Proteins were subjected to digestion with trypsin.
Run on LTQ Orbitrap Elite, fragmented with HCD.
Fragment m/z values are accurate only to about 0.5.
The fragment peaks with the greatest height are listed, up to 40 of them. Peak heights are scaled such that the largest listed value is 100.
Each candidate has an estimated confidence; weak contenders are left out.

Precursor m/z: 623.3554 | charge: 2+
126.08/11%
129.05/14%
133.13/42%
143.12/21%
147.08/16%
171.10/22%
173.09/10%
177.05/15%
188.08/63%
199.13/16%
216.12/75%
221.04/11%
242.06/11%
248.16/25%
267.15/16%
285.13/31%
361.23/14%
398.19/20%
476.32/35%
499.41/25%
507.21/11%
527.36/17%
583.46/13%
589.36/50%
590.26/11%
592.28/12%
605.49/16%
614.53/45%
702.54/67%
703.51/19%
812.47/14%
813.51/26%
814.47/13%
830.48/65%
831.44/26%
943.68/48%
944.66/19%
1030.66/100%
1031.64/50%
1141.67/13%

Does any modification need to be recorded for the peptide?
No, none.

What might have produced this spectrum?
NTSLQILDITK (firm)

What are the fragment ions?
129.05  y1-H2O
147.08  y1
188.08  a2
199.13  b2-NH3
216.12  b2
248.16  y2
285.13  b3-H2O
361.23  y3
398.19  b4-H2O
476.32  y4
527.36  b5-NH3
589.36  y5
590.26  y5+i
614.53  precursor-H2O(2+)
702.54  y6
703.51  y6+i
812.47  y7-H2O
813.51  y7-NH3
814.47  y7-NH3+i
830.48  y7
831.44  y7+i
943.68  y8
944.66  y8+i
1030.66  y9
1031.64  y9+i

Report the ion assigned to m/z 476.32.
At m/z 476.32 the ion is y4, which denotes the last 4 residues (DITK), charge 1+.

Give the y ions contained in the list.
y1, y2, y3, y4, y5, y6, y7, y8 and y9.